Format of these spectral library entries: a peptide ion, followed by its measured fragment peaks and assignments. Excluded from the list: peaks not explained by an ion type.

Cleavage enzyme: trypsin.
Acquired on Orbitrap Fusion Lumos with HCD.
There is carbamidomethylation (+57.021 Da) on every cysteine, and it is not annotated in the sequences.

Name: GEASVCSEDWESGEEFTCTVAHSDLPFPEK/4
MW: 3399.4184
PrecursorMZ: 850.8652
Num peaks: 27
120.080 16 imm(F)
159.076 16 a2
159.092 54 imm(W)
187.072 40 b2
227.103 16 int(PE)
258.109 14 b3
327.130 17 b4-H2O
345.141 13 b4
373.210 46 y3
426.200 19 b5-H2O
492.140 13 int(CSED)
604.245 13 b6
617.338 32 y5
730.421 16 y6
750.868 30 y13²⁺
801.390 69 y14²⁺
874.923 71 y15²⁺
930.442 51 y16-H2O²⁺
935.347 26 b9
939.448 67 y16²⁺
1003.972 22 y17²⁺
1032.476 62 y18²⁺
1066.987 20 y19-H2O²⁺
1069.533 21 y9
1075.996 100 y19²⁺
1121.421 13 b10
1131.510 19 y20-H2O²⁺
Match confidence: high

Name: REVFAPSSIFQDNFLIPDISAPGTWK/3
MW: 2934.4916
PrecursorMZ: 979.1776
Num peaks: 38
120.081 4 imm(F)
213.087 3 int(PD)
276.135 2 int(FQ)
326.174 2 int(IPD)
385.219 2 b3
505.206 3 int(FQDN)
532.290 3 b4
536.279 16 y10²⁺
588.315 20 y5
592.821 2 y11²⁺
593.323 2 y11²⁺ M+1
603.327 15 b5
659.355 4 y6
689.348 2 b12²⁺
787.411 2 b7
810.903 3 b14-H2O²⁺
811.392 3 b14-NH3²⁺
819.902 36 b14²⁺
859.469 8 y8
867.936 5 b15-NH3²⁺
874.442 3 b8
876.444 8 b15²⁺
932.989 5 b16²⁺
959.530 2 a9
974.504 3 y9
987.528 13 b9
1053.542 3 y10-H2O
1071.550 100 y10
1134.601 7 b10
1184.635 15 y11
1262.664 5 b11
1297.721 10 y12
1377.683 3 b12
1491.727 3 b13
1638.805 2 b14
1751.871 3 b15
1864.962 3 b16
1865.953 5 b16 M+1
Match confidence: high

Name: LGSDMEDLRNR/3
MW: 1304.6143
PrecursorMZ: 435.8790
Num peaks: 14
143.118 2 a2
171.114 4 b2
175.120 9 y1
201.124 5 int(DL-CO)
229.118 4 int(DL)
279.678 17 y4²⁺
337.191 3 y5²⁺
467.234 20 y7²⁺
524.748 5 y8²⁺
568.264 19 y9²⁺
587.773 11 y10-H2O²⁺
596.780 100 y10²⁺
656.349 2 y5-NH3
785.398 4 y6-NH3
Match confidence: high

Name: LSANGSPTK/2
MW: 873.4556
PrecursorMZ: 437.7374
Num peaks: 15
129.102 14 y1-H2O
130.086 4 y1-NH3
147.113 10 y1
173.129 26 a2
183.113 10 b2-H2O
201.124 27 b2
254.149 6 b3-H2O
345.214 42 y3
432.243 7 y4
489.268 17 y5
603.312 33 y6
674.349 83 y7
743.369 11 y8-H2O
744.360 7 y8-NH3
761.380 100 y8
Match confidence: high